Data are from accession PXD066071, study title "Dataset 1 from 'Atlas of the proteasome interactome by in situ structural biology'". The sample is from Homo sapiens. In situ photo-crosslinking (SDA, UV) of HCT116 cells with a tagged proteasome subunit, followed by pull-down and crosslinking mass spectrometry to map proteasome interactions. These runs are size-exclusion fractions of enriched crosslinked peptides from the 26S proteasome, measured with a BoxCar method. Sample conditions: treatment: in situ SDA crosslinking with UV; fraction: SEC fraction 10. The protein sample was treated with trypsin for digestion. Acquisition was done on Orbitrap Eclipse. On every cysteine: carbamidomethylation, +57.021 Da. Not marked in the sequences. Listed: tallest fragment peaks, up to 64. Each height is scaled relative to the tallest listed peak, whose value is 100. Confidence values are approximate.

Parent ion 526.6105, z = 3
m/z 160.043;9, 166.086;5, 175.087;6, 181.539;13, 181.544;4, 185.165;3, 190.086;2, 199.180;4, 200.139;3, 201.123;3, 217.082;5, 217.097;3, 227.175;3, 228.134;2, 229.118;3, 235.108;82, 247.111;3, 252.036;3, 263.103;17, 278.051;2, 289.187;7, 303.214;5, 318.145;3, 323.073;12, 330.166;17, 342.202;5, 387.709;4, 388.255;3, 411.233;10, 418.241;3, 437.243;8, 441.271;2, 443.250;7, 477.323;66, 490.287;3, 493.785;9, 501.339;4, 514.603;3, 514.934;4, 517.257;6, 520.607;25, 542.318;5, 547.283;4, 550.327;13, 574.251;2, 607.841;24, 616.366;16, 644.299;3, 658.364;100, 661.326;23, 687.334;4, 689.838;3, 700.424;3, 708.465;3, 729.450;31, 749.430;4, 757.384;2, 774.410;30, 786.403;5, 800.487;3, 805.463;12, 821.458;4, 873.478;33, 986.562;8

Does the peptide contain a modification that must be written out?
No, there is none to report.

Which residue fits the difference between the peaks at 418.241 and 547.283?
The distance between the peaks is 129.042, which fits the residue mass of glutamate (E), 129.043.

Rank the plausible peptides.
DFTDLIVINEDRK 99%

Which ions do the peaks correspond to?
int. LI-CO = 199.180 | int. IN-CO = 200.139 | int. DL-CO = 201.123 | int. TD = 217.082 | int. LI = 227.175 | int. IN = 228.134 | int. DL = 229.118 | a2 = 235.108 | b2 = 263.103 | y2 = 303.214 | int. TDL = 330.166 | int. DLI = 342.202 | y6^2 = 387.709 | y3 = 418.241 | y7^2 = 437.243 | int. DLIV = 441.271 | int. TDLI = 443.250 | y8^2 = 493.785 | precursor-H2O^3 = 520.607 | y4 = 547.283 | y9^2 = 550.327 | b5-H2O = 574.251 | y10^2 = 607.841 | y5-NH3 = 644.299 | y11^2 = 658.364 | y5 = 661.326 | b6-H2O = 687.334 | y6-NH3 = 757.384 | y6 = 774.410 | b7-H2O = 786.403 | y7 = 873.478 | y8 = 986.562

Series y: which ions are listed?
y2, y3, y4, y5, y6, y7, y8, y9, y10 and y11.